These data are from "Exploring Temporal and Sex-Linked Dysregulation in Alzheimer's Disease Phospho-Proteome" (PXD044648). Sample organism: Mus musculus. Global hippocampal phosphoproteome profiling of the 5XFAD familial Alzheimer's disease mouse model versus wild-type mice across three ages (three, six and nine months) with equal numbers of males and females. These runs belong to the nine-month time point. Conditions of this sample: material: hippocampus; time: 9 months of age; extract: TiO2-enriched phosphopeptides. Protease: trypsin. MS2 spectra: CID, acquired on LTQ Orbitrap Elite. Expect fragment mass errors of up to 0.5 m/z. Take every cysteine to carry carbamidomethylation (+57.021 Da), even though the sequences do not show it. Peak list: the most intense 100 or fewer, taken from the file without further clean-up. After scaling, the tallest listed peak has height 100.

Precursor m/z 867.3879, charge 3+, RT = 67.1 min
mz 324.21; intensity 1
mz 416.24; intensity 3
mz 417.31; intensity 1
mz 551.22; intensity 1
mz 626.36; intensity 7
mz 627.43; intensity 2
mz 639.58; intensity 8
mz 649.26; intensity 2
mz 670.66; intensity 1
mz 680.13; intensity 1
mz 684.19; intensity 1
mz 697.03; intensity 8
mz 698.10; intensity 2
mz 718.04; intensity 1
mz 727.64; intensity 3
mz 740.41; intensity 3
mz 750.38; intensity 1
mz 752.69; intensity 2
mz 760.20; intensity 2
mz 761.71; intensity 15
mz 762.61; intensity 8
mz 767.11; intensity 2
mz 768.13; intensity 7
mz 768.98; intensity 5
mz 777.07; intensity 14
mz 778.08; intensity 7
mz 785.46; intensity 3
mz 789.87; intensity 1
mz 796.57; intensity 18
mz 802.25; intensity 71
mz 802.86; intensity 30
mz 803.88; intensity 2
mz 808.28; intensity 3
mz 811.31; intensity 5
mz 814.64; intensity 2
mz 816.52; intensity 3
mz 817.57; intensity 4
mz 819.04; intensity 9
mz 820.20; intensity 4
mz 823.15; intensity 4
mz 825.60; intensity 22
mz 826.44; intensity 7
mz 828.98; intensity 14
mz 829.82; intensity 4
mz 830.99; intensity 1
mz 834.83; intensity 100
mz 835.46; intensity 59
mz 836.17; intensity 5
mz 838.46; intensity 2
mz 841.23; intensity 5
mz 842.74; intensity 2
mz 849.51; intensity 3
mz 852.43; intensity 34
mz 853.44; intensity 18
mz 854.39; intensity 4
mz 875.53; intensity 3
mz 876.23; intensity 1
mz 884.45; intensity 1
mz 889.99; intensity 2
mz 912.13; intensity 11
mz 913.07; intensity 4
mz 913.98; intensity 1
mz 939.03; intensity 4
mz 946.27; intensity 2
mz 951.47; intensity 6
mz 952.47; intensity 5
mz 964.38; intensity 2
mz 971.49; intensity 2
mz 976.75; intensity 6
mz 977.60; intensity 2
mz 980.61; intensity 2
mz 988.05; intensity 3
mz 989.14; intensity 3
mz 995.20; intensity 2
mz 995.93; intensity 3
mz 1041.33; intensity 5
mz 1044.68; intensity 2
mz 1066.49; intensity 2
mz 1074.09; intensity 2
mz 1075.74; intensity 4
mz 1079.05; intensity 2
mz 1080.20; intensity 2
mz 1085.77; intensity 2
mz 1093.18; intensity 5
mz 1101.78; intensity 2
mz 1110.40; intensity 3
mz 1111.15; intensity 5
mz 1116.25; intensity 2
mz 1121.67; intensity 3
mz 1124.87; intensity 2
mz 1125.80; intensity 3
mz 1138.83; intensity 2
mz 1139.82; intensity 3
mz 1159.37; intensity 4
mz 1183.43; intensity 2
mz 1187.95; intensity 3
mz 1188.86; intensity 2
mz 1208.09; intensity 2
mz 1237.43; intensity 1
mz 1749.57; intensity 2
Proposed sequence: KGS(ph)S(ph)EESVDEDRGLVPEPLPTAK (very high)
Error: -1.4 ppm | Protein match: Ankyrin-2 (Ank2, Q8C8R3) | Residues: 1697-1719 | Order not shown by the fragments: K1-E5, S7-V8, G13-L14, P16-E17, P18-L19, P20-K23
Peak identities: 834.83 (prec-H3PO4+++), 852.43 (y8), 825.60 (b14++ or b15-H3PO4++), 853.44 (y8 isotope), 761.71 (y14++), 912.13 (y17++), 819.04 (y15++), 697.03 (y13++), 639.58 (y12++), 626.36 (y6), 951.47 (y9), 939.03 (b17-H3PO4++), 1075.74 (y20-H3PO4++), 1121.67 (y11), 1110.40 (b10-H3PO4), 740.41 (b12++), 416.24 (y4), 627.43 (y6 isotope), 964.38 (b8), 946.27 (b8-H2O), 649.26 (b5)